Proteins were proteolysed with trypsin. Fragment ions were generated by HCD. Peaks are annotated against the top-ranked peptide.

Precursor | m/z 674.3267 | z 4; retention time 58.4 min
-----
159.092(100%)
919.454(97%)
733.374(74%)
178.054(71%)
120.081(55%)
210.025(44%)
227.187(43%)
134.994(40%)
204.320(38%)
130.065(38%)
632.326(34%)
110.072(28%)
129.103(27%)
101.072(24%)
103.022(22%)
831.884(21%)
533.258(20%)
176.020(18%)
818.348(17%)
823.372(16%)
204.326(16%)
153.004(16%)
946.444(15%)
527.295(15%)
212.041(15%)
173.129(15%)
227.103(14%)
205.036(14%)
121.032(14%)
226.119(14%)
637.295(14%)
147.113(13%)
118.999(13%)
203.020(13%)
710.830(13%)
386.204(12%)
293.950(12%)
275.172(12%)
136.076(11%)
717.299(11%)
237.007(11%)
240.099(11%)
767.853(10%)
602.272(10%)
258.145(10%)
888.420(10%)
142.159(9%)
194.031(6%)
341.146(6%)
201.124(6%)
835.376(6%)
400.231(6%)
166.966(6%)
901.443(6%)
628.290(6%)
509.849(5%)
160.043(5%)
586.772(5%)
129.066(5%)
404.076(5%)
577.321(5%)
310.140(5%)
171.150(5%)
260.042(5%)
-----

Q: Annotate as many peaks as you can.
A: 147.113 (y1 +K), 275.172 (y2 +Q), 533.258 (y4 +EE), 632.326 (y5 +V), 733.374 (y6 +T), 919.454 (y7 +W), 602.272 (b5), 717.299 (b6 +D), 818.348 (b7 +T), 946.444 (b8 +K), 586.772 (b10 2+ +PE), 637.295 (b11 2+ +T), 710.830 (b12 2+ +F), 767.853 (b13 2+ +N), 831.884 (b14 2+ +Q), 888.420 (b15 2+ +L), 129.103 (y1-H2O), 258.145 (y2-NH3), 386.204 (y3-H2O), 901.443 (y7-H2O), 628.290 (b11-H2O 2+), 823.372 (b14-NH3 2+), 173.129 (int(TV-CO)), 201.124 (int(TV)), 227.103 (int(PE)), 101.072 (immonium Q), 120.081 (immonium F), 159.092 (immonium W)

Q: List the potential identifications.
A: GRLC(cam)DDTKPETFNQLWTVEEQK
ID confidence: 99%

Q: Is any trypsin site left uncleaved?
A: Missed cleavages: 1; C-terminal to R2.

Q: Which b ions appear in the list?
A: b5, b6, b7, b8, b10, b11, b12, b13, b14 and b15.